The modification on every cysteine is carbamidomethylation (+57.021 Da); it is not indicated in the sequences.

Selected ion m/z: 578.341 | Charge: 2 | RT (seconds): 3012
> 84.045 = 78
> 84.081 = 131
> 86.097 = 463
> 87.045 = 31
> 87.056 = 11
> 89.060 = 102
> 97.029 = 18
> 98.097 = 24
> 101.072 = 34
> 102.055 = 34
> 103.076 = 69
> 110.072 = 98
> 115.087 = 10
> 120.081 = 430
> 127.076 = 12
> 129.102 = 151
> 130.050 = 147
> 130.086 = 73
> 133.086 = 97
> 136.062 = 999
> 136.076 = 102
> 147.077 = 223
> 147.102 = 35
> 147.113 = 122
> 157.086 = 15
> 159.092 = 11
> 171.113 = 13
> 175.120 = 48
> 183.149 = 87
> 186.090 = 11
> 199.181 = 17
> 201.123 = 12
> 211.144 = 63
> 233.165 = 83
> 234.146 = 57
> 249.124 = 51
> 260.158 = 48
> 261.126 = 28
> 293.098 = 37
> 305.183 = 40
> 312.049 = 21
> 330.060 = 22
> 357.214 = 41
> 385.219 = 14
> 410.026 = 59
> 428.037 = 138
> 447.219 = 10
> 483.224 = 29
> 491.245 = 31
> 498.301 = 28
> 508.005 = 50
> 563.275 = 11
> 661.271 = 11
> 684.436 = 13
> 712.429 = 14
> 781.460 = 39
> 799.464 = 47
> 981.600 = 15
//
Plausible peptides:
1. RVEITLSPLQ [0.99]
PTMs: none | Molecular formula: C51H90N14O16 | Calculated mass: 1154.6659 Da | Intensity explained: 26% | Bond coverage: 6 of 9 | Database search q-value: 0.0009 | Neutral mass: 1154.667 Da | Order not fixed by the main ion series: R1-E3, T5-L6
Labelled peaks: imm(L/I) at 86.097, y1 at 147.077, y1-NH3 at 130.050, imm(E-H2O) at 84.045, y2 at 260.158, b7 at 799.464, y3 at 357.214, b7-H2O at 781.460, imm(E) at 102.055, imm(Q) at 101.072, b4 at 498.301, b6 at 712.429, b3 at 385.219, a6 at 684.436

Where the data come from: Runs appear to be phosphoproteomic analyses (HAMMOC phosphopeptide enrichment) of Klebsiella pneumoniae and a magA-related sample. Peptides were produced with trypsin as the protease.